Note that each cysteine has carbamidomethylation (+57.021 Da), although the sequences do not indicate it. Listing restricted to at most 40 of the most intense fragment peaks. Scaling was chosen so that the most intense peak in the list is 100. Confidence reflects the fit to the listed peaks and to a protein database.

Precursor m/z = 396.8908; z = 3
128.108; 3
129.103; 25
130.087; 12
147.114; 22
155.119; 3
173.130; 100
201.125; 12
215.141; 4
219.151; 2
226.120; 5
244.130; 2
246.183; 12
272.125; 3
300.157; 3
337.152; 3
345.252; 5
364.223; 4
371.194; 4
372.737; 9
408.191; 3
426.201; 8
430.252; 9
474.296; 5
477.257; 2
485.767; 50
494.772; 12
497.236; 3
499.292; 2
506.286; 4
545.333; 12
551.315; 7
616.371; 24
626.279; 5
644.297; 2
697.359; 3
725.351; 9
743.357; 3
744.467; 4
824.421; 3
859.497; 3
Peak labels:
147.114: y1
246.183: y2
345.252: y3
173.130: y3²⁺
474.296: y4
545.333: y5
616.371: y6
744.467: y7
372.737: y7²⁺
859.497: y8
430.252: y8²⁺
494.772: y9²⁺
551.315: y10²⁺
201.125: b2
129.103: y1-H2O
130.087: y1-NH3
364.223: y7-NH3²⁺
485.767: y9-H2O²⁺
697.359: b7-H2O
244.130: DK internal
272.125: AAE internal
300.157: AEV internal
371.194: AAEV internal
Putative peptide: SLEDKAAEVVK (99%)
Chemical formula: C51H89N13O19
Intensity explained: 84%
Bonds covered: 10 of 10
Taxon: Homo sapiens
Neutral mass: 1187.651 Da

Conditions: Organism: Homo sapiens. Enzymatic digestion was performed using trypsin. For these spectra the fragmentation method was HCD.